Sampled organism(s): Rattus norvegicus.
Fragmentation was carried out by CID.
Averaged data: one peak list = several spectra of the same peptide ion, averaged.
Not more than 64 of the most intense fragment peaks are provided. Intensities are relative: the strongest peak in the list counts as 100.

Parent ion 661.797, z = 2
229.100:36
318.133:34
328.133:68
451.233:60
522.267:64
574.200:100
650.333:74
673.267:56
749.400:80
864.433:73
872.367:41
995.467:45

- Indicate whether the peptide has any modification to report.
  Yes, it bears cyclised carbamidomethylation on C1.

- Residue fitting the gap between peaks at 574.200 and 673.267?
  A residue mass of 99.068, that of valine (V), matches the observed gap of 99.067.

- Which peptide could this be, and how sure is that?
  C(pyrocam)LAMDVQAFER (secure)

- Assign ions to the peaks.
  451.23 (y3); 522.27 (y4); 650.33 (y5); 749.40 (y6); 864.43 (y7); 995.47 (y8); 328.13 (b3); 574.20 (b5); 673.27 (b6); 872.37 (b8); 229.10 (a2)

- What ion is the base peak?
  That's b5 at m/z 574.200, in other words the first 5 residues (CLAMD), charge 1+.

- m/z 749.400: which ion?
  The peak at m/z 749.400 belongs to y6, i.e. the last 6 residues (VQAFER), charge 1+.

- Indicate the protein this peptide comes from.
  cAMP-dependent protein kinase type II-beta regulatory subunit (Prkar2b, P12369), residues 371 to 381.

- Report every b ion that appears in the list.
  b3, b5, b6 and b8.